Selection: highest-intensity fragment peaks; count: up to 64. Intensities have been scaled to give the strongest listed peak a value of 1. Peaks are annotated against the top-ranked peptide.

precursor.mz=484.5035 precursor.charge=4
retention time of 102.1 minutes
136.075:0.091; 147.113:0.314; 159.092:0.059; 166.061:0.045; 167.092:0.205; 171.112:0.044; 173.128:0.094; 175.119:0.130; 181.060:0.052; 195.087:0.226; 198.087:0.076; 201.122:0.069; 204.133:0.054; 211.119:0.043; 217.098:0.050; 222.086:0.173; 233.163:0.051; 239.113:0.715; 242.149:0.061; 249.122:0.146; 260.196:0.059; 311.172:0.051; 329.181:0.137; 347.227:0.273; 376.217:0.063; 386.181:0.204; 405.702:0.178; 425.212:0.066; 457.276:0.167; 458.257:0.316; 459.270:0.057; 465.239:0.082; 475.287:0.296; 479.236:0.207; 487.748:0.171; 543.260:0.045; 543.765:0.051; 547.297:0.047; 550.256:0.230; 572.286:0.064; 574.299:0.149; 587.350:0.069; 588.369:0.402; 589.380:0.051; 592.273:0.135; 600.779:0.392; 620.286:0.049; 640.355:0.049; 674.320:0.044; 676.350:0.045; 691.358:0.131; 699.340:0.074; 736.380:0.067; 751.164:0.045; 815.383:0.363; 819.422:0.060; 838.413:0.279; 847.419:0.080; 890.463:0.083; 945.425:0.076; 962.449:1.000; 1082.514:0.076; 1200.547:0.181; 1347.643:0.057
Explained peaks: y1 147.11, y2 260.20, y3 347.23, y4 475.29, y5 588.37, b2 239.11, b3 386.18, b7++ 405.70, b8++ 479.24, b9++ 543.26, b10 1200.55, b10++ 600.78, y4-H2O 457.28, y4-NH3 458.26, a2 211.12, int SL-CO 173.13, int SL 201.12, int LQ 242.15, int LQS-H2O 311.17, int LQS 329.18, b9++ isotope 543.77
Assignment: THFGRPNFQDFLQSLK, 99%
Chemical formula: C89H131N25O24
Calculated mass: 1933.9799 Da
Explained intensity: 45%
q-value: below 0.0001
Protein's organism: Mytilus edulis
Observed mass: 1933.985 Da

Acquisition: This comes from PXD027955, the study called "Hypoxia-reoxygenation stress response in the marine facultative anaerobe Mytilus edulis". Source organism: Mytilus edulis. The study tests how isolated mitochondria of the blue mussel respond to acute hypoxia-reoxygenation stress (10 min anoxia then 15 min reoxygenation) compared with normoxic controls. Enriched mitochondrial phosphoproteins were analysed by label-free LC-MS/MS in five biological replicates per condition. The sample: material: digestive gland mitochondria; extract: phosphoprotein enrichment; treatment: normoxic control. The protease here was trypsin. Instrument: Q Exactive.